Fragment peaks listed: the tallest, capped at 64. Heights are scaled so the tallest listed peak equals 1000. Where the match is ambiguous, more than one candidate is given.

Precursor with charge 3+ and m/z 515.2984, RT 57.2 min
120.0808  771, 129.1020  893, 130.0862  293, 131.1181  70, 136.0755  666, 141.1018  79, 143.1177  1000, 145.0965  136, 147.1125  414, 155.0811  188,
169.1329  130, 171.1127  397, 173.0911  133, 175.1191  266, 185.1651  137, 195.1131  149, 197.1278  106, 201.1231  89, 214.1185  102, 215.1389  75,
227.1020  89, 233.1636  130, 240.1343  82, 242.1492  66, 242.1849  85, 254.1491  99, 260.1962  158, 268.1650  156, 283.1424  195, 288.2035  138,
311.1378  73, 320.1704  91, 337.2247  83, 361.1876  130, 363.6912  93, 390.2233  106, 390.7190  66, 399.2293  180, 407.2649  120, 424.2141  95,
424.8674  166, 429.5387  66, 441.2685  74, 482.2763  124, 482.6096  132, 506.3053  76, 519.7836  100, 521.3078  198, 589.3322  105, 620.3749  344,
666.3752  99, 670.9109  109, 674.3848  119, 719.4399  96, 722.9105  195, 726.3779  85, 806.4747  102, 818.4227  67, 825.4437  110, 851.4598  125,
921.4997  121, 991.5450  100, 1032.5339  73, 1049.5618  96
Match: VPGLKQDSVVNFLK
Estimated confidence: 99%
Modifications: none; Formula: C71H118N18O20; Calculated mass: 1542.8770 Da; Error: -2.3 ppm; Bond coverage: 13 of 13; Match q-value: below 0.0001; From protein: Carnitine O-acetyltransferase (Crat, Q704S8); Species: Rattus norvegicus; Measured neutral mass: 1542.873 Da; Residues whose order the peaks leave open: none
Peak identities:
y1-H2O: 129.1020
F immonium: 120.0808
y1: 147.1125
y5: 620.3749
y1-NH3: 130.0862
y4: 521.3078
y13^2: 722.9105
y2: 260.1962
internal-PGL: 268.1650
y13^3 iso1: 482.6096
internal-VNF: 361.1876
a2: 169.1329
y13^3: 482.2763
y8: 921.4997
y3: 407.2649
y12^2: 674.3848
b8: 825.4437
b2: 197.1278
y10^2: 589.3322
y7: 806.4747
b3: 254.1491
y6: 719.4399
y9: 1049.5618
y2-H2O: 242.1849
y9-NH3: 1032.5339

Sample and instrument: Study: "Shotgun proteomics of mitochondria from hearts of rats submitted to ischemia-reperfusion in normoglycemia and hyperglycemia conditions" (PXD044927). The sample material stems from Rattus norvegicus. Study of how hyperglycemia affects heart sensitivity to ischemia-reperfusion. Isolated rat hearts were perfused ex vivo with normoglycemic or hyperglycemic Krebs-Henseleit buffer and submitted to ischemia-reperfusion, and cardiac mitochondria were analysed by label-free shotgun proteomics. Sample conditions: material: cardiac mitochondria; treatment: ex vivo ischemia-reperfusion; medium: hyperglycemic Krebs-Henseleit buffer. Protease: trypsin. Mass spectrometer used: Q Exactive HF.